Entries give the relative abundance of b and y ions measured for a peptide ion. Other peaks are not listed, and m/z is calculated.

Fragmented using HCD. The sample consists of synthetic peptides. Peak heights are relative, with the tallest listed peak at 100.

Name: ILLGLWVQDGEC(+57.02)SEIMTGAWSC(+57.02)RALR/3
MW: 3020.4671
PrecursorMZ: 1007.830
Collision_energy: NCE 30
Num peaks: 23
175.119 13 y1
227.175 53 b2
338.190 2 y5^2+
340.259 5 b3
359.240 2 y3
397.281 42 b4
510.365 9 b5
589.298 1 y10^2+
654.819 2 y11^2+
696.444 8 b6
711.361 8 y12^2+
795.513 5 b7
819.398 5 y14^2+
899.413 17 y15^2+
963.935 5 y16^2+
992.445 100 y17^2+
1049.959 42 y18^2+
1113.988 72 y19^2+
1163.522 81 y20^2+
1256.562 88 y21^2+
1313.104 9 y22^2+
1341.615 33 y23^2+
1398.157 15 y24^2+

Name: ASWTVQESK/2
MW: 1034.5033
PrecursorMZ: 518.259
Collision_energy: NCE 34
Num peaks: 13
147.113 8 y1
159.076 19 b2
234.145 28 y2
246.127 14 y4^2+
346.185 2 y6^2+
363.187 18 y3
439.224 4 y7^2+
446.203 2 b4
491.246 29 y4
590.314 46 y5
691.362 100 y6
877.441 28 y7
964.473 6 y8

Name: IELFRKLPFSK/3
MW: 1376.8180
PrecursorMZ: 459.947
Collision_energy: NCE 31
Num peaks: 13
147.113 8 y1
234.145 16 y2
239.637 3 y4^2+
243.134 19 b2
356.218 1 b3
381.213 4 y3
450.787 5 b7^2+
478.266 25 y4
511.811 11 y8^2+
568.353 75 y9^2+
591.350 2 y5
632.874 100 y10^2+
787.482 10 b6

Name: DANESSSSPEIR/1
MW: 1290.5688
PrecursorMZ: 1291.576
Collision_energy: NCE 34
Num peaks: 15
175.119 59 y1
288.203 78 y2
301.114 2 b3
430.157 10 b4
514.298 28 y4
517.189 5 b5
601.330 16 y5
604.221 3 b6
688.362 8 y6
775.394 5 y7
778.285 3 b8
862.427 46 y8
991.469 4 y9
1105.512 4 y10
1176.549 100 y11

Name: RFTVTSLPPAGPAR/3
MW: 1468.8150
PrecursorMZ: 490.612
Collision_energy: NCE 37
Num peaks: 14
175.119 14 y1
284.664 39 y6^2+
333.190 40 y7^2+
343.209 3 y3
400.230 19 y4
405.224 10 b3
471.267 27 y5
504.293 5 b4
568.320 100 y6
605.341 9 b5
665.373 59 y7
692.373 42 b6
778.457 27 y8
805.457 23 b7

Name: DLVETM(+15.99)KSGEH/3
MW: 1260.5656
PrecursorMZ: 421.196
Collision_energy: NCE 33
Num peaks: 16
156.077 100 y1
229.118 77 b2
279.138 3 y5^2+
285.119 3 y2
328.187 1 b3
352.655 9 y6^2+
403.179 41 y7^2+
429.173 32 y4
467.700 23 y8^2+
517.235 28 y9^2+
557.268 19 y5
558.277 5 b5
704.303 7 y6
705.312 2 b6
805.351 13 y7
934.393 2 y8

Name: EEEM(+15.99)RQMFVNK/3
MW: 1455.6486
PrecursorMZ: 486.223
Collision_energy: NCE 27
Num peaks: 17
147.113 23 y1
254.150 9 y4^2+
259.092 7 b2
261.156 53 y2
319.670 4 y5^2+
360.224 46 y3
461.750 57 y7^2+
507.293 100 y4
535.268 60 y8^2+
599.789 76 y9^2+
638.333 39 y5
655.779 4 b10^2+
664.310 19 y10^2+
691.272 2 b5
766.392 6 y6
819.330 1 b6
950.371 1 b7

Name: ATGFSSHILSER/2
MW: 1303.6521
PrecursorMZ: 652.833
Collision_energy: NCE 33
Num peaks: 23
173.092 26 b2
175.119 32 y1
230.114 5 b3
304.162 5 y2
377.182 4 b4
377.714 23 y6^2+
391.194 40 y3
421.230 15 y7^2+
464.214 3 b5
464.746 26 y8^2+
504.278 72 y4
538.280 21 y9^2+
566.791 57 y10^2+
617.362 59 y5
688.305 11 b7
754.421 56 y6
801.389 9 b8
841.453 55 y7
914.473 3 b9
928.485 100 y8
1075.553 15 y9
1132.575 54 y10
1233.622 3 y11